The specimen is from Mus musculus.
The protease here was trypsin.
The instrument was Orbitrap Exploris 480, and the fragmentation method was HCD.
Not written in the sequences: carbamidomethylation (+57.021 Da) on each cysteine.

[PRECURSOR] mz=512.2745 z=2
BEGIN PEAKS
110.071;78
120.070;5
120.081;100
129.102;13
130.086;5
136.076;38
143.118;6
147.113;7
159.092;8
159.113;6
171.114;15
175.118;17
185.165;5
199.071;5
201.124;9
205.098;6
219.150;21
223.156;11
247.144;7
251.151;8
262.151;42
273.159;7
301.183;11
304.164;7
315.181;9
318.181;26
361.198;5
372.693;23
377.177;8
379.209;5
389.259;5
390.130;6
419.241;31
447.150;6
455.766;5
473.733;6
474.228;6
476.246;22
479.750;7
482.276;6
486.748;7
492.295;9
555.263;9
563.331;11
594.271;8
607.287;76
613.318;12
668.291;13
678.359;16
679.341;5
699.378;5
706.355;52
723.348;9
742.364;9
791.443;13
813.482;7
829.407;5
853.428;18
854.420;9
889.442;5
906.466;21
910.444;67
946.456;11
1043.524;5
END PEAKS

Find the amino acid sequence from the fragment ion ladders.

At charge 2+, a precursor m/z of 512.2745 gives a neutral mass of 1022.534 Da.

Beginning at water plus a proton (19.018), read the y ions from the C-terminus:
y1 175.118: +156.100 = R
y2 262.151: +87.033 = S
y3 377.177: +115.026 = D
y4 476.246: +99.069 = V
y5 607.287: +131.041 = M
y6 706.355: +99.068 = V
y7 853.428: +147.073 = F
y8 910.444: +57.016 = G
Taking the last y ion from MH+ leaves 113.10 = L/I

b series, N-terminal residue first, counted from a proton (1.007):
b2 171.114: +170.107 = possibly A + V, or G + L/I
b3 318.181: +147.067 = F

The match is IGFVMVDSR (calculated mass 1022.522 Da). Note that the steps do not separate L from I.

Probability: 90%
Fragment assignments: 120.081: immonium F, 607.287: y5, 910.444: y8, 706.355: y6, 262.151: y2, 318.181: b3, 476.246: y4, 219.150: int(FV-CO), 853.428: y7, 175.118: y1, 171.114: b2, 377.177: y3, 304.164: int(GFV), 247.144: int(FV), 143.118: a2, 205.098: int(GF)